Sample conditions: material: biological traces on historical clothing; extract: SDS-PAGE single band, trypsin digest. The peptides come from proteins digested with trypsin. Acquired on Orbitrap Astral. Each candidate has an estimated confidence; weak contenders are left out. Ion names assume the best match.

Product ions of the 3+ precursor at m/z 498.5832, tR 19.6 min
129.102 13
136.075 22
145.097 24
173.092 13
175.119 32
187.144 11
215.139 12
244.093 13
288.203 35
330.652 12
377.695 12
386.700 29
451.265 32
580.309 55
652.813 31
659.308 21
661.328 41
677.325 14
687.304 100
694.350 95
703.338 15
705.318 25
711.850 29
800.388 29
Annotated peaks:
y1 +R: 175.119
y2 +L: 288.203
y3 +Y: 451.265
y4 +E: 580.309
y5 +N: 694.350
y10++: 661.328
y11++ +T: 711.850
b2 +AT: 173.092
b6: 687.304
b7 +I: 800.388
y5-NH3: 677.325
y10-NH3++: 652.813
y11-NH3++: 703.338
a2: 145.097
a6: 659.308
int. NE: 244.093
immonium Y: 136.075
Call: ATNRDEINEYLR (confidence 0.99)
PTMs: none
Calculated monoisotopic mass: 1492.7270 Da
Precursor mass error: +0.5 ppm
Matched intensity: 84%
Neutral mass: 1492.728 Da
Order not shown by the fragments: N3-E6